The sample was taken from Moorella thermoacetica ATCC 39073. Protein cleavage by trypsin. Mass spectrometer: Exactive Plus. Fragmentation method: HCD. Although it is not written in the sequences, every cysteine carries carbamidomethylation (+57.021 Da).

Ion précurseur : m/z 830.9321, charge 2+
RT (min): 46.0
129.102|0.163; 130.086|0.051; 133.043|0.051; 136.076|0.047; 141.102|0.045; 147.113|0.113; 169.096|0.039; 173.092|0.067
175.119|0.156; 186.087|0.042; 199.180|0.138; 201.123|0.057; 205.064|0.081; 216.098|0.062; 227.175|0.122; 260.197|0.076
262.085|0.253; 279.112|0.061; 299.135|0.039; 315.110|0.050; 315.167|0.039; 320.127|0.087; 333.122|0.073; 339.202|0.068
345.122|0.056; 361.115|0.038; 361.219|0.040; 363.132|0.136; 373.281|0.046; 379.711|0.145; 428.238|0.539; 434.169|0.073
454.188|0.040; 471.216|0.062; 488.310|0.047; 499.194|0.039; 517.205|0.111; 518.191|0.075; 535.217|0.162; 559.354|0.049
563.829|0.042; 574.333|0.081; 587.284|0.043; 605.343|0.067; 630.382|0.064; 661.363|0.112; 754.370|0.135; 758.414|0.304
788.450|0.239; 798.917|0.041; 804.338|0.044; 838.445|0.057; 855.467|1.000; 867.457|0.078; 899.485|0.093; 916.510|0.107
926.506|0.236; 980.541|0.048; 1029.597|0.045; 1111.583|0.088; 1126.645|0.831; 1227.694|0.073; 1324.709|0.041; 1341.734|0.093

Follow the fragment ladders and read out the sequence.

Charge 2+ and m/z 830.9321 put the neutral mass of the precursor at 1659.850 Da.

y ions, from the C-terminus, starting at water plus a proton (19.018):
y1 147.113: +128.095 = K
y2 260.197: +113.084 = L/I
y3 373.281: +113.084 = L/I
y4 488.310: +115.029 = D
y6 630.382: +142.072 = a gap consistent with A + A
y8 788.450: +158.068 = possibly A + S, or G + T (order not shown)
y9 916.510: +128.060 = Q
y10 1029.597: +113.087 = L/I
y11 1126.645: +97.048 = P
y12 1227.694: +101.049 = T
y13 1341.734: +114.040 = N
MH+ - last y ion: 319.12 = an unresolved gap

Series: b; read from: N-terminus; start: a proton (1.007):
b2 173.092: +172.085 = possibly A + T (order not shown)
b3 320.127: +147.035 = M(+15.99)
b4 434.169: +114.042 = N
b5 535.217: +101.048 = T

Reading, N- to C-terminus: <172.085>M(+15.99)NTPLQ<158.068><142.072>DLLK (unresolved stretches are given as masses). Mass does not tell L from I, so L stands for either.

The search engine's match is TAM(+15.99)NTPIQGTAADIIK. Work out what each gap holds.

TA weighs 172.085, for the gap of 172.085.
GT weighs 158.069, for the gap of 158.068.
AA weighs 142.074, for the gap of 142.072.
Calculated mass 1659.850 Da; observed 1659.850 Da.

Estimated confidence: 99%
Explained peaks: 147.113 -> y1, 260.197 -> y2, 373.281 -> y3, 488.310 -> y4, 630.382 -> y6, 788.450 -> y8, 916.510 -> y9, 1029.597 -> y10, 1126.645 -> y11, 563.829 -> y11^2+, 1227.694 -> y12, 1341.734 -> y13, 173.092 -> b2, 320.127 -> b3, 434.169 -> b4, 535.217 -> b5, 129.102 -> y1-18, 130.086 -> y1-17, 899.485 -> y9-17, 605.343 -> y12-18^2+, 1324.709 -> y13-17, 471.216 -> b5-64, 517.205 -> b5-18, 518.191 -> b5-17, 333.122 -> AM(+15.99)N internal, 339.202 -> PIQ internal, 345.122 -> M(+15.99)NT-18 internal, 363.132 -> M(+15.99)NT internal
Probable co-eluting peptide: ILECACGPCIGM(+15.99)GQAPPSGGVSVR [z=3] - 175.119 -> y1, 227.175 -> b2, 361.219 -> y3, 574.333 -> y6, 587.284 -> b5, 661.363 -> y7, 758.414 -> y8, 804.338 -> b7, 855.467 -> y9, 926.506 -> y10, 1111.583 -> y12